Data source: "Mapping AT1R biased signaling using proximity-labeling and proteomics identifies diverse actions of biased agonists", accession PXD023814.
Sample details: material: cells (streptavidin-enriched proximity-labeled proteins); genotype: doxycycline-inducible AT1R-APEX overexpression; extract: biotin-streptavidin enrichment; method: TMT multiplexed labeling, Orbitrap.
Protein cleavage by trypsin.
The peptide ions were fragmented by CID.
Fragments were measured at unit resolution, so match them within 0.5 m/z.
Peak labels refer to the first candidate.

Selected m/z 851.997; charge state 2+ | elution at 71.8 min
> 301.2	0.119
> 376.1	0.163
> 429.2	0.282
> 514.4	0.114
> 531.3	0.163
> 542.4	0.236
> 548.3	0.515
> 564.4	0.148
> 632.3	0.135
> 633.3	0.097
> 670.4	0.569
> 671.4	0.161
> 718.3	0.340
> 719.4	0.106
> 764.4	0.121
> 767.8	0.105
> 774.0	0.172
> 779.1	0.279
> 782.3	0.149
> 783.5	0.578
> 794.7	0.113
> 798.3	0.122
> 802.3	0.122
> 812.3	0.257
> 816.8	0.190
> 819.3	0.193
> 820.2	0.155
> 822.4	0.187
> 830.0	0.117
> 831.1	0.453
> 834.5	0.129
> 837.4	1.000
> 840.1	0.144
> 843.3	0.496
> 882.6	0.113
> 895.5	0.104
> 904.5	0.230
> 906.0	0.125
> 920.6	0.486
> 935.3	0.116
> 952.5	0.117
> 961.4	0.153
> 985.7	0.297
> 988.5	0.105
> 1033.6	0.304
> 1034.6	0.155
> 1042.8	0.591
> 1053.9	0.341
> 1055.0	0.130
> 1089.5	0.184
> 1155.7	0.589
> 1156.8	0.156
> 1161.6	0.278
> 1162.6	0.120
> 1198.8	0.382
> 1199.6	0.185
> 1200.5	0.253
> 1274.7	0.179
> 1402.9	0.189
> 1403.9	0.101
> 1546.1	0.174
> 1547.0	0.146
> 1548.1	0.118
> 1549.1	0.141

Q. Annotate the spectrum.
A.
548.3,y4
718.3,y6
920.6,y8
1033.6,y9
1161.6,y10
1274.7,y11
1402.9,y12
301.2,b1
429.2,b2
542.4,b3
670.4,b4
783.5,b5
985.7,b7
1042.8,b8
1155.7,b9
531.3,y4-NH3
514.4,a3
843.3,prec-H2O++
671.4,b4 isotope
719.4,y6 isotope
1034.6,y9 isotope
1156.8,b9 isotope
1162.6,y10 isotope
1403.9,y12 isotope

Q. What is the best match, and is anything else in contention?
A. {"[TMT6plex]-AQLQIAMGIPLYR": "99%"}